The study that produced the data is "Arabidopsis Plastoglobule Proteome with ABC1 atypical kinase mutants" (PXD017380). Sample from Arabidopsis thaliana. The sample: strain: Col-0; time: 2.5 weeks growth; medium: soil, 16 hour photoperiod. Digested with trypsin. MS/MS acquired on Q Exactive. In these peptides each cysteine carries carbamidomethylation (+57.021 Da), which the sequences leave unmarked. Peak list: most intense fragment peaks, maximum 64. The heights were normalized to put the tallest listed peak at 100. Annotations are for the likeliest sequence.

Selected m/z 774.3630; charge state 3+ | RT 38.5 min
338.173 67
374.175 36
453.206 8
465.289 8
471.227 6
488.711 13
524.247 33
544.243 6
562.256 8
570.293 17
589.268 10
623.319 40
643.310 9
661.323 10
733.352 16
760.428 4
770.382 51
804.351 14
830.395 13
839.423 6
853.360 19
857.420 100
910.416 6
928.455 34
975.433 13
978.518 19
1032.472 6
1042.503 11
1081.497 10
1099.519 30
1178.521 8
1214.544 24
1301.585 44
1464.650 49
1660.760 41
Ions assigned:
| m/z | ion |
|---|---|
| 374.175 | internal PFE |
| 453.206 | y3 |
| 471.227 | internal PFEP |
| 524.247 | y4 |
| 562.256 | internal PVYSD |
| 570.293 | internal PFEPV |
| 623.319 | y5 |
| 643.310 | b6-H2O |
| 661.323 | b6 |
| 733.352 | internal PFEPVY |
| 770.382 | y6 |
| 839.423 | b8-H2O |
| 857.420 | y7 |
| 928.455 | y8 |
| 1042.503 | y9 |
| 1081.497 | y10-H2O |
| 1099.519 | y10 |
| 1214.544 | y11 |
| 1301.585 | y12 |
| 1464.650 | b14 |
| 1660.760 | y15 |
First choice: TSVPFEPVYSDGNASFVADYR
Est. probability: 0.99
Modified residues: none; Calculated mass: 2320.0648 Da; Precursor error: +1.0 ppm; Share of listed intensity explained: 74%; Bond coverage: 11 of 20; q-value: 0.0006; Neutral mass: 2320.067 Da